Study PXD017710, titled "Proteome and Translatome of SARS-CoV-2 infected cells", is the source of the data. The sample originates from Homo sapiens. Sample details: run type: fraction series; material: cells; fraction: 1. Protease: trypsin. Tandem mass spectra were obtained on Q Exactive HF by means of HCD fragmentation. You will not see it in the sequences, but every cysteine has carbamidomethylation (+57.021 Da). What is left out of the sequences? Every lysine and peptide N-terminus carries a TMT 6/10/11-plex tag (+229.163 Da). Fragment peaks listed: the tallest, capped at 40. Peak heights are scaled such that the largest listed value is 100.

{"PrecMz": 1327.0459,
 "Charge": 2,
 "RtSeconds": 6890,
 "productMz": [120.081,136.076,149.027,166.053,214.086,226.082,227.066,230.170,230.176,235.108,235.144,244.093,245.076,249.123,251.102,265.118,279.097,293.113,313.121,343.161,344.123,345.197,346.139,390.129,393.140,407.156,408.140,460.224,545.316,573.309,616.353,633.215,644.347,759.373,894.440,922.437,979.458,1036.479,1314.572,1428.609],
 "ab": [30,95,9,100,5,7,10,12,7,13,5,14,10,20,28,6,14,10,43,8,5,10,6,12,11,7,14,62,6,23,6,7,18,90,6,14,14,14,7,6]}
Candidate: DDLADYGGYDGGYVQDYEDFM[+15.9949]
Confidence in the match: near certain
Competing matches: none
Molecular formula: C114[13C]4H158N23[15N]O44S
Monoisotopic mass: 2652.0689 Da
Intensity explained: 92%
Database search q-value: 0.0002
Source protein: Eukaryotic translation initiation factor 3 subunit J (EIF3J, O75822)
Position in protein: 238-258
Protein's organism: Homo sapiens
Observed mass: 2652.077 Da
Peak labels: 166.053 = y1; 313.121 = y2; 345.197 = b1; 460.224 = b2; 573.309 = b3; 644.347 = b4; 759.373 = b5; 922.437 = b6; 979.458 = b7; 1036.479 = b8; 1314.572 = b10; 1428.609 = b12; 249.123 = y2-CH4SO; 545.316 = a3; 616.353 = a4; 894.440 = a6; 227.066 = internal ED-H2O; 244.093 = internal QD; 245.076 = internal ED; 251.102 = internal DY-CO; 265.118 = internal YE-CO; 279.097 = internal DY; 293.113 = internal YE; 343.161 = internal VQD; 390.129 = internal DYE-H2O; 393.140 = internal DYGG; 407.156 = internal QDY; 408.140 = internal DYE; 120.081 = imm(F); 136.076 = imm(Y); 230.170 = whole tag